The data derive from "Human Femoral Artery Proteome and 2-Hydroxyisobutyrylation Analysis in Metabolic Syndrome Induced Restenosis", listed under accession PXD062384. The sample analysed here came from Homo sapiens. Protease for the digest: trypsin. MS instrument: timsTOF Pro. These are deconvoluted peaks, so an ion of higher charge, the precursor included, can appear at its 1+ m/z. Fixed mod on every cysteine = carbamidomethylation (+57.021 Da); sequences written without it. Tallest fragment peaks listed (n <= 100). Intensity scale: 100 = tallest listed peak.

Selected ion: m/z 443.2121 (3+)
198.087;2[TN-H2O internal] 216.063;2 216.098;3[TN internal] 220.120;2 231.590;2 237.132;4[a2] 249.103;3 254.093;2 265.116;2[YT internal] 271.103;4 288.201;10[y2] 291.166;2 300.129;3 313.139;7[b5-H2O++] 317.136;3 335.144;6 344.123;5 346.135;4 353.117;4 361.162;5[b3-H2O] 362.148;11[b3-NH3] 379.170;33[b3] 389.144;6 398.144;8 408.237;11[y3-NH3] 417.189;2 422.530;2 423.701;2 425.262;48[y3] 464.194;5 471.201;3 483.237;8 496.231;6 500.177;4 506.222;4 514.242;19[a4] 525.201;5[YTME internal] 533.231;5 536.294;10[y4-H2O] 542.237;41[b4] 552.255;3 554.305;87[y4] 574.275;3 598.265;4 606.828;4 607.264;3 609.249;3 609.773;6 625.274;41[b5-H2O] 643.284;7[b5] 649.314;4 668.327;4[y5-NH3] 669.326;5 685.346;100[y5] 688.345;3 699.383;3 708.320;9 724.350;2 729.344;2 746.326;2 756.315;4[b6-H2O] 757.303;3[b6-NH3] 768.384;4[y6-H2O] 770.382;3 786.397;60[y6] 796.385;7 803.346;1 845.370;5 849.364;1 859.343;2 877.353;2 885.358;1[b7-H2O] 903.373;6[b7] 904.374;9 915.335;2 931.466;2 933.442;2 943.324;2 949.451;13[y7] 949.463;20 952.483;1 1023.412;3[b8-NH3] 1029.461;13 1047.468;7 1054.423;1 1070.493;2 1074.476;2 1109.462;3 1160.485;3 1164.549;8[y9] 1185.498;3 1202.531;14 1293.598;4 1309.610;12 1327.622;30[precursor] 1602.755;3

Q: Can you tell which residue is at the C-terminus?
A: Arginine, written R.

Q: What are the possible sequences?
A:
#1 [Delta:H(2)C(2)]-HTNYTMEHIR | fairly confident

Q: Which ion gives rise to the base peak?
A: Peak at m/z 685.346, assigned y5: the last 5 residues (MEHIR), charge 1+.

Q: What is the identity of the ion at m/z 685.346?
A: The peak at m/z 685.346 is assigned to y5, which represents the last 5 residues (MEHIR), charge 1+.

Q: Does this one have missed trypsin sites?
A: No missed cleavages.

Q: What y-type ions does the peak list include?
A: y2, y3, y4, y5, y6, y7 and y9.